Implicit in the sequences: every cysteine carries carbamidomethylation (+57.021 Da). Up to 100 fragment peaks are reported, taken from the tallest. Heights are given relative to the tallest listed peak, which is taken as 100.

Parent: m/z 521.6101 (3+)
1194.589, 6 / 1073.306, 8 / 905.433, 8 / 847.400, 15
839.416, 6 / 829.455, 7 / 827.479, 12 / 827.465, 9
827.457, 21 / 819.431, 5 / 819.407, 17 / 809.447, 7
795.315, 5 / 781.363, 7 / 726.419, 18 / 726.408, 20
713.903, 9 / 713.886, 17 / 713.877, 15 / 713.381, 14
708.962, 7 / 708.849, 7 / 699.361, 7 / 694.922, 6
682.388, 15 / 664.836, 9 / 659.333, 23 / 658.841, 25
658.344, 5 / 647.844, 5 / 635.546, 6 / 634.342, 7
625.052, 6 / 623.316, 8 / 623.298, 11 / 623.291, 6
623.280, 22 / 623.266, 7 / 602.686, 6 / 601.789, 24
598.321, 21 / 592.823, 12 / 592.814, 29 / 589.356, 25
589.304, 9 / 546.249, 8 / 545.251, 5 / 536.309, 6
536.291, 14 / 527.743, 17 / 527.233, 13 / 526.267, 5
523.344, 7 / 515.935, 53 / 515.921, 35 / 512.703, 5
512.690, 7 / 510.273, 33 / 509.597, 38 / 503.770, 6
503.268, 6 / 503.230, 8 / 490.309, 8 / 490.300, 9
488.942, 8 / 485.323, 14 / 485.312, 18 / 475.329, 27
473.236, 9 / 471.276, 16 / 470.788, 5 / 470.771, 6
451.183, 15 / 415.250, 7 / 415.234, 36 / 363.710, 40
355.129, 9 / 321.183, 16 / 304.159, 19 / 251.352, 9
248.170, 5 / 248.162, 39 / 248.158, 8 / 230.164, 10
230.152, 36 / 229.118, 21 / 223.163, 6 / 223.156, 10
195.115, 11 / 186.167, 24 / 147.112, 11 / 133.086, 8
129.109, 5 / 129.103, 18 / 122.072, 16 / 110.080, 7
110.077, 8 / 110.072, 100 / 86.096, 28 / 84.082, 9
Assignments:
y1 +K	147.112
y2 +T	248.162
y5 +DII	589.356
y6 +H	726.419
y6^2+	363.710
y7 +T	827.465
y8^2+ +L	470.771
y12^2+	713.381
b5	623.280
b9^2+	545.251
b10^2+ +I	601.789
b11^2+ +I	658.344
b12^2+ +T	708.849
y1-H2O	129.103
y2-H2O	230.152
y7-H2O	809.447
y11-H2O^2+	647.844
b7-H2O	819.407
a2	223.156
precursor-NH3^3+	515.935
Imm-K-NH3	84.082
Imm-L/I	86.096
Imm-H	110.072
y12^2+ 13C	713.877
y12^2+ 13C	713.886
Assignment: HLENELTHDIITK
Match probability: 0.99
Close rivals: none close
Modified residues: none; Elemental formula: C68H111N19O23; Mass error: -1.0 ppm; Matched intensity: 37%; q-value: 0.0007; Protein match: Alpha-1-antitrypsin (SERPINA1, P01009); Residues: 286-298; Species: Homo sapiens; Cleavage: one end was not made by the enzyme; Order taken from the database: L2-E5

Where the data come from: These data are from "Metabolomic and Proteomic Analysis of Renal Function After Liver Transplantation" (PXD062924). Biological source: Homo sapiens. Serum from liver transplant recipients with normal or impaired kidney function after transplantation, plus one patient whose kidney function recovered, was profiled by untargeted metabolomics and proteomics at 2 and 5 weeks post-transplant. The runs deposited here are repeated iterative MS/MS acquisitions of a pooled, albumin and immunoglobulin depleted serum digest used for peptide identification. Experimental condition: run type: pooled QC; method: iterative MS/MS, 8 µl injection, HSA/immunoglobulin depleted. Peptides were generated by digestion with trypsin. Which fragmentation method? CID.